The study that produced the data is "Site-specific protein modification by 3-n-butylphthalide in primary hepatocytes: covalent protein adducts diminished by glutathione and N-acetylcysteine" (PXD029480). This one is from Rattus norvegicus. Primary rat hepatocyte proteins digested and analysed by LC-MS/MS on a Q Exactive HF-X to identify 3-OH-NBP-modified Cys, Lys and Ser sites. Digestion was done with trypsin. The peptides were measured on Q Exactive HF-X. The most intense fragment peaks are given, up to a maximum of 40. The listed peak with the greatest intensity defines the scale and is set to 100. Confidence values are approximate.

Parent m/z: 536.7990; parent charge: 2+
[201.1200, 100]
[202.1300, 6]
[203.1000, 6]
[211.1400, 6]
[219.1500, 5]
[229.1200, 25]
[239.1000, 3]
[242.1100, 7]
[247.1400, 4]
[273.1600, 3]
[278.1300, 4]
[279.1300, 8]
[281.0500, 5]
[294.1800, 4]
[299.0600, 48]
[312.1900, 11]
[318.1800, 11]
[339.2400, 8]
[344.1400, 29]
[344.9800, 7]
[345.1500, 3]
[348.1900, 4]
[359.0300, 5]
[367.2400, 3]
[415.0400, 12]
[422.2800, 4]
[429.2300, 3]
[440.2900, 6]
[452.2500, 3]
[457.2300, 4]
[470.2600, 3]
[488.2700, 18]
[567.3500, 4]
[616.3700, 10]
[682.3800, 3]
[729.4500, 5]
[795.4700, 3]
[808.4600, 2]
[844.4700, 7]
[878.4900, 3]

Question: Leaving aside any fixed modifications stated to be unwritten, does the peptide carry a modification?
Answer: Nope.

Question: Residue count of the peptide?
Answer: 10 residues long.

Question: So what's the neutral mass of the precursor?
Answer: M = (m/z − 1.00728) × 2 = 1071.583 Da.

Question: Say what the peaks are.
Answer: 278.1300 (y3 +TTG), 488.2700 (y5 +PI), 616.3700 (y6 +K), 729.4500 (y7 +I), 844.4700 (y8 +D), 229.1200 (b2 +DL), 344.1400 (b3 +D), 457.2300 (b4 +I), 682.3800 (b6 +KP), 795.4700 (b7 +I), 470.2600 (y5-H2O), 878.4900 (b8-H2O), 201.1200 (a2), 294.1800 (PIT-H2O internal), 312.1900 (PIT internal), 339.2400 (IKP internal), 440.2900 (KPIT internal)

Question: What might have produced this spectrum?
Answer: DLDIKPITTG
ID confidence: 99%

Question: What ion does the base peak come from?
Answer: m/z 201.1200 is identified as a2, representing the first 2 residues (DL), charge 1+, minus CO.